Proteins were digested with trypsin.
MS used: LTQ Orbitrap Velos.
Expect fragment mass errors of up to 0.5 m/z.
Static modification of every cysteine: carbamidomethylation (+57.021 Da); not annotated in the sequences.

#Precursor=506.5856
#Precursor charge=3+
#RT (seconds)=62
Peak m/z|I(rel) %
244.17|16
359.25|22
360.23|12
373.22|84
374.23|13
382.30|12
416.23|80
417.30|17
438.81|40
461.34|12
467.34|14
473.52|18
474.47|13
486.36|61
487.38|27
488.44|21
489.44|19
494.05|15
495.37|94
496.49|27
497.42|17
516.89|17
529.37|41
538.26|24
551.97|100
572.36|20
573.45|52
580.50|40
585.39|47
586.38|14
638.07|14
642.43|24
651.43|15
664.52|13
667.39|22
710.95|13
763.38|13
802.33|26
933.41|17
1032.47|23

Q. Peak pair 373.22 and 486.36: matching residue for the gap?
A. Difference 113.14, in line with leucine or isoleucine (L/I) (residue mass 113.08).

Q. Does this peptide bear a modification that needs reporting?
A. The answer is no.

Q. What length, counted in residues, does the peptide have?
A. 15 amino acid residues.

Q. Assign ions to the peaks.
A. y(3) 373.22, y(7)++ 416.23, y(4) 486.36, b(12)++ 573.45, y(5) 585.39, y(4) isotope 487.38, b(9) 802.33, b(11) 1032.47, b(7) 572.36, b(10) 933.41, b(11)++ 516.89, y(5) isotope 586.38, b(10)++ 467.34

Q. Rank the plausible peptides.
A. SGASVGIDDMVIPEK (confidence 0.99)

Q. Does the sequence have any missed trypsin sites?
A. None were missed.

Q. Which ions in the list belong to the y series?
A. y3, y4, y5 and y7.

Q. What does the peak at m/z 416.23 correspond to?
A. m/z 416.23 corresponds to y(7)++, i.e. the last 7 residues (DMVIPEK), charge 2+.

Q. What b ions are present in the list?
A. b7, b9, b10, b11 and b12.